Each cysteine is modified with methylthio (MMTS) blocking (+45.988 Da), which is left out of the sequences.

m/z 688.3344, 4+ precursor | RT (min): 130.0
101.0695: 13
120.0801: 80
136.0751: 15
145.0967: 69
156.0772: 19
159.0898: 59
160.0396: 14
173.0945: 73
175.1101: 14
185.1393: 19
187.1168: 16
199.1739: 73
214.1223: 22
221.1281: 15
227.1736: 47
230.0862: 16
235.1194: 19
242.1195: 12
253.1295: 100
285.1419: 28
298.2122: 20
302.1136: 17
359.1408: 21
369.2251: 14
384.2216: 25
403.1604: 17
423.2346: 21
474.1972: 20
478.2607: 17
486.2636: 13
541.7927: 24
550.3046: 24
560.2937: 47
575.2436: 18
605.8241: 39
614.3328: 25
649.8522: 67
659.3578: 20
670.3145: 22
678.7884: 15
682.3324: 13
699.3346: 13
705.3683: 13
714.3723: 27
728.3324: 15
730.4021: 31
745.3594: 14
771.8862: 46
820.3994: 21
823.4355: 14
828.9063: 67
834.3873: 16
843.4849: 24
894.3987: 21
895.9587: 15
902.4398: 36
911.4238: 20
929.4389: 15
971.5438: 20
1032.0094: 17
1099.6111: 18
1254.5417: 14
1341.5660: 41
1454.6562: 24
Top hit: TAWDTLGTTFNDEAQQQLAVHGLPH - firm, 99%
Molecular formula: C121H180N34O40
Monoisotopic mass: 2749.3096 Da
Precursor error: -0.4 ppm
Explained intensity: 65%
Bonds covered: 20 of 24
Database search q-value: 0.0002
Taxon: Heligmosomoides polygyrus
Observed mass: 2749.308 Da
Cleavage: one end was not made by the enzyme
Fragment assignments:
imm. Q 101.0695
imm. F 120.0801
a2 145.0967
y1 156.0772
imm. W 159.0898
b2 173.0945
y2-H2O 235.1194
y2 253.1295
internal WD 302.1136
internal WDT 403.1604
y4 423.2346
b4 474.1972
y10-NH3^2 541.7927
y10^2 550.3046
y5 560.2937
b5 575.2436
y11-NH3^2 605.8241
y11^2 614.3328
y12^2 649.8522
y6 659.3578
b6-H2O 670.3145
y13-H2O^2 705.3683
y13^2 714.3723
y7 730.4021
b7 745.3594
y14^2 771.8862
y15-NH3^2 820.3994
y15^2 828.9063
y8 843.4849
y16^2 902.4398
b9-H2O 929.4389
y9 971.5438
y19^2 1032.0094
y10 1099.6111

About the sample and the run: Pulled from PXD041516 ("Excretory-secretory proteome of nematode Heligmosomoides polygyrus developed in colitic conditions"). Source organism: Heligmosomoides polygyrus bakeri. Digestion enzyme: trypsin. Spectrometer: LTQ Orbitrap Elite.